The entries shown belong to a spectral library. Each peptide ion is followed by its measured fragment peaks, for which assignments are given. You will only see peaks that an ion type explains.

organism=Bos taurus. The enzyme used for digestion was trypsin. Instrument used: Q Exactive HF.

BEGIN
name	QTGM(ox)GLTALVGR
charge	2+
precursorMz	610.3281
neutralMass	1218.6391
mass,int,Ion
86.097,100,imm L/I
101.071,19,a1
143.117,5,internal-GL-CO
171.113,5,internal-GL
175.117,9,y1
212.103,6,b2-H2O
213.086,15,b2-NH3
230.113,94,b2
232.140,14,y2
331.207,10,y3
417.142,9,b4-NH3
444.291,9,y4
474.167,10,b5-NH3
515.334,9,y5
601.320,36,parent-H2O^2
601.805,27,parent-NH3^2
616.377,24,y6
729.476,4,y7
786.476,19,y8
926.546,9,y10-CH4SO
END
Certainty: 0.99